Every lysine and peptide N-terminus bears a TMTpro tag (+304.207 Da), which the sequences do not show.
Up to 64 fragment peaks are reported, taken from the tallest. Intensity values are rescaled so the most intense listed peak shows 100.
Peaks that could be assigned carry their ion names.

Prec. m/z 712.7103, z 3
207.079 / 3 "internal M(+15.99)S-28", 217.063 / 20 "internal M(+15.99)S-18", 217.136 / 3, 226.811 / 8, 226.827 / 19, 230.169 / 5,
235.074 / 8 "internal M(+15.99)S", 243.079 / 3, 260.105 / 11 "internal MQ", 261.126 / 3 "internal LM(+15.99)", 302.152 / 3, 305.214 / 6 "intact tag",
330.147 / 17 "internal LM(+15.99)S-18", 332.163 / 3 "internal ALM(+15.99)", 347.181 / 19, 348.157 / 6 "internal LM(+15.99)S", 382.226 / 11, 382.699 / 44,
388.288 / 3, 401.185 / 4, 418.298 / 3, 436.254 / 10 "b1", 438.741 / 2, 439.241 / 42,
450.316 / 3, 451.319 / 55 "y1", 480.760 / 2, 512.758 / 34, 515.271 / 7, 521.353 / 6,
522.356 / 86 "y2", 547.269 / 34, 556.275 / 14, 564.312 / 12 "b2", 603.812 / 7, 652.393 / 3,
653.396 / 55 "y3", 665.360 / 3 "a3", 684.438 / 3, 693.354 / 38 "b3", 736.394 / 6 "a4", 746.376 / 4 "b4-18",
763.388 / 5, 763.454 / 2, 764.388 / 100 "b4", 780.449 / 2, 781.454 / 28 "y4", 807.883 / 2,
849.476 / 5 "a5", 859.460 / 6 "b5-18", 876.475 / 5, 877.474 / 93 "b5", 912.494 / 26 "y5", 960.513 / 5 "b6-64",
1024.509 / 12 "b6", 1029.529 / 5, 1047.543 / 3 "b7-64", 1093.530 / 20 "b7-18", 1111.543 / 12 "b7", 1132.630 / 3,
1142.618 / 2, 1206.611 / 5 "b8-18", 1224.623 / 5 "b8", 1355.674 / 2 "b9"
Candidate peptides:
1) MQEALM(+15.99)SLMQMAK	0.99
Modifications: oxidation on M6; Molecular formula: C78[13C]14H160N18[15N]4O26S4; Monoisotopic mass: 2135.1108 Da; Mass error: -0.8 ppm; Backbone bonds with an ion: 12 of 12; Stretches of unproven order: none

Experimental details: Digestion enzyme: trypsin. Acquired on Orbitrap Fusion Lumos.